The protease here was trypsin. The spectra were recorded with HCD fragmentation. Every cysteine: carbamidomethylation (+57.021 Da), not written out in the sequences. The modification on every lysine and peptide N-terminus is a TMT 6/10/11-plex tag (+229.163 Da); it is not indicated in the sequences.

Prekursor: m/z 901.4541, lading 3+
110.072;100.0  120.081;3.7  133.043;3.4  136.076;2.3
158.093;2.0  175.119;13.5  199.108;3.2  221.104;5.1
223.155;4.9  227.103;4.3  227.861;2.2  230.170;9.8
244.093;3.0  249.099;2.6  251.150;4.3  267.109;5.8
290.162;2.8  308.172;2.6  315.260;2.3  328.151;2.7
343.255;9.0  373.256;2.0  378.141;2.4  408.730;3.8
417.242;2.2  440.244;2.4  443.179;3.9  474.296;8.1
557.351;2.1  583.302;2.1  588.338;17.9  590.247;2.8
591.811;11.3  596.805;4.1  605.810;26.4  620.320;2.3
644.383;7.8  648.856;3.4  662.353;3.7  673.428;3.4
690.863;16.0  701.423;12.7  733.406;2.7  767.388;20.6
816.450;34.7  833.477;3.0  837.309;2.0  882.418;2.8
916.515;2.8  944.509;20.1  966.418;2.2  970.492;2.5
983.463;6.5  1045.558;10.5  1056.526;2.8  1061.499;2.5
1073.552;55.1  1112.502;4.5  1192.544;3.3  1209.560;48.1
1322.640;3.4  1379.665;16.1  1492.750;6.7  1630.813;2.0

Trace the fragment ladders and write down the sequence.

The neutral mass of the precursor (m/z 901.4541, 3+) is 2701.340 Da.

Take water plus a proton (19.018) as the start and read the y series from the C-terminus:
y1 175.119: +156.101 = R
y3 373.256: +198.137 = maybe V + V
y5 620.320: +247.064 = maybe C(+57.02) + S; order not shown
y6 767.388: +147.068 = F
y7 882.418: +115.030 = D
y8 983.463: +101.045 = T
y9 1112.502: +129.039 = E
y10 1209.560: +97.058 = P
y11 1322.640: +113.080 = L/I
y12 1379.665: +57.025 = G
y13 1492.750: +113.085 = L/I
Final y -> MH+: 1209.60 = a gap of unknown composition

The b series goes from the N-terminus, and its starting value is a proton (1.007):
b1 343.255: +342.248 = L/I with the terminal +229.16
b2 474.296: +131.041 = M
b3 588.338: +114.042 = N
b4 701.423: +113.085 = L/I
b5 816.450: +115.027 = D
b6 944.509: +128.059 = Q
b7 1073.552: +129.043 = E

Across the two ladders, b 1073.552 to the complement of y 1492.750: 137.05 = H

Sequence with mass gaps: LMNLDQEHLGLPETDF[gap 247.064][gap 198.137]R. L = Leu or Ile.

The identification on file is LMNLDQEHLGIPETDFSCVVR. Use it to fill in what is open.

247.064: SC(cam), 247.063 by calculation
198.137: VV, 198.137 by calculation
The whole peptide comes to 2701.341 Da, against 2701.340 measured.

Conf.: 0.99
Marked peaks: y1 (175.119); y3 (373.256); y5 (620.320); y6 (767.388); y7 (882.418); y8 (983.463); y9 (1112.502); y10 (1209.560); y11 (1322.640); y12 (1379.665); y13 (1492.750); b1 (343.255); b2 (474.296); b3 (588.338); b4 (701.423); b5 (816.450); b6 (944.509); b7 (1073.552); b8^2+ (605.810); b9^2+ (662.353); b10^2+ (690.863); y1-NH3 (158.093); b7-NH3 (1056.526); b8-H2O^2+ (596.805); a1 (315.260); a4 (673.428); a6 (916.515); a7 (1045.558); internal PE-CO (199.108); internal HL-CO (223.155); internal PE (227.103); internal DQ (244.093); internal EH-H2O (249.099); internal HL (251.150); internal EH (267.109); internal HLG (308.172); internal PET (328.151); internal PETD (443.179); internal PETDF (590.247); H immonium (110.072); F immonium (120.081); C(cam) immonium (133.043); whole tag (230.170)